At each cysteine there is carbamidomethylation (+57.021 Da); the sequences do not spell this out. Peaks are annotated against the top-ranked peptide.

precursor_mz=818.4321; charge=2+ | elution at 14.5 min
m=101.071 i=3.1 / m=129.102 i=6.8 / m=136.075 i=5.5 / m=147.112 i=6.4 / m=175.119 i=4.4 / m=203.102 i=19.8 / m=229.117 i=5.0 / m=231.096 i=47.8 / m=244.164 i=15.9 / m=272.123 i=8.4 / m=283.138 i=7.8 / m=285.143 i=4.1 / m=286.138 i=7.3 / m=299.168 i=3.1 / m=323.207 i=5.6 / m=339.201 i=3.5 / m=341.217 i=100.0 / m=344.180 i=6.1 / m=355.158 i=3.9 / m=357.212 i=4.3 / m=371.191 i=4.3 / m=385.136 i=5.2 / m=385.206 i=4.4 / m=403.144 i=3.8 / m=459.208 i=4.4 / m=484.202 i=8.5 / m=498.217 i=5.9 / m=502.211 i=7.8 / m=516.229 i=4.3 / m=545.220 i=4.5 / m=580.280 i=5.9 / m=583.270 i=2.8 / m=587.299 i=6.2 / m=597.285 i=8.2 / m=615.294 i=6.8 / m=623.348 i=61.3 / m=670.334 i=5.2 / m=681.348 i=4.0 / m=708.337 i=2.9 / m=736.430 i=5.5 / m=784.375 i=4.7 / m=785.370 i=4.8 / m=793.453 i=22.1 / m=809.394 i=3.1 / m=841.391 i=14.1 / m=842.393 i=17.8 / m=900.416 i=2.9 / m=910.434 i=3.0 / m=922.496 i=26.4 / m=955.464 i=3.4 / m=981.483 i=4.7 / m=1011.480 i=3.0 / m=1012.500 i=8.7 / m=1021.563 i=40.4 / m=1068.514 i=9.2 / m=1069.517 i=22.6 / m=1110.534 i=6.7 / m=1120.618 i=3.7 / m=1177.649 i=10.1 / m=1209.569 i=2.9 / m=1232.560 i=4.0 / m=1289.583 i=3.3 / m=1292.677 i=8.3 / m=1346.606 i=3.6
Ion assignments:
| m/z | ion |
|---|---|
| 147.112 | y1 |
| 244.164 | y2 |
| 341.217 | y3 |
| 623.348 | y6 |
| 736.430 | y7 |
| 793.453 | y8 |
| 922.496 | y9 |
| 1021.563 | y10 |
| 1177.649 | y12 |
| 1292.677 | y13 |
| 231.096 | b2 |
| 344.180 | b3 |
| 459.208 | b4 |
| 516.229 | b5 |
| 615.294 | b6 |
| 129.102 | y1-H2O |
| 323.207 | y3-H2O |
| 498.217 | b5-H2O |
| 597.285 | b6-H2O |
| 203.102 | a2 |
| 587.299 | a6 |
| 229.117 | internal ID |
| 272.123 | internal DGV |
| 283.138 | internal PGQ |
| 286.138 | internal IDG |
| 371.191 | internal DGVV |
| 385.206 | internal IDGV |
| 101.071 | imm(Q) |
Leading candidate: TEIDGVVEGLPGQPPK
Match confidence: 99%
Formula: C72H118N18O25 | Share of listed intensity explained: 69% | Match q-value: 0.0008 | Precursor neutral mass: 1634.850 Da | Order not fixed by the main ion series: T1-E2, P11-Q13

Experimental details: Species in the dataset: Dictyostelium discoideum and Salmonella enterica subsp. enterica serovar Typhimurium str. 14028S. Protease used: trypsin. Fragmentation by HCD; spectra measured on Q Exactive.